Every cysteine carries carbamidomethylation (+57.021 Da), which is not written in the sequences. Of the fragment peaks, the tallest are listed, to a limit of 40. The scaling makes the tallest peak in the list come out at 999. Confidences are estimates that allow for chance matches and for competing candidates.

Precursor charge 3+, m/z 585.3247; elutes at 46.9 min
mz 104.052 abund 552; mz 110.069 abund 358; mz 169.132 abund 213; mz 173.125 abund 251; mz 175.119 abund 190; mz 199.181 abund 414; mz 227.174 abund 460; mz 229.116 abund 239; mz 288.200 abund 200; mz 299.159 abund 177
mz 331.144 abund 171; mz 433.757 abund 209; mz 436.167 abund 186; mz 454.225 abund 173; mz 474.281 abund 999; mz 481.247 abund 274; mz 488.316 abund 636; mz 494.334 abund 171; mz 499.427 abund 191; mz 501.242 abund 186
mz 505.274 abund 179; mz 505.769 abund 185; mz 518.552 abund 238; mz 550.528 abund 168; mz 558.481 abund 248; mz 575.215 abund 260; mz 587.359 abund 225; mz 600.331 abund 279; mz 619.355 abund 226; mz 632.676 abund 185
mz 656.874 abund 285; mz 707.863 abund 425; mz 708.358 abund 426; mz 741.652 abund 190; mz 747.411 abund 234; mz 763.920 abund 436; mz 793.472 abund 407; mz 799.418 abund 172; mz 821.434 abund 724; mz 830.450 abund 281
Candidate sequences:
1. LLIPVAEGMNEIWLR, 99%
PTMs: none | Elemental formula: C81H132N20O21S | Precursor error: -4.2 ppm | Intensity explained: 40% | Bonds covered: 8 of 14 | Protein match: Fermitin family homolog 2 (FERMT2, Q96AC1) | Protein positions: 443-457 | Species: Homo sapiens | Residues whose order the peaks leave open: P4-G8, N10-E11
Peaks accounted for: 175.119 [y1] | 288.200 [y2] | 474.281 [y3] | 587.359 [y4] | 830.450 [y6] | 481.247 [y7(2+)] | 707.863 [y12(2+)] | 227.174 [b2] | 793.472 [b8] | 501.242 [y8-17(2+)] | 199.181 [a2] | 454.225 [PVAEG internal] | 104.052 [Imm-M]

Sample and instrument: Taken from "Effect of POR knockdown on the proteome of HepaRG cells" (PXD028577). Sampled organism(s): Homo sapiens. Recorded for this sample: strain: HepaRG; material: differentiated HepaRG cells. Protease used: trypsin. The mass spectrometer was 6550 iFunnel Q-TOF LC/MS.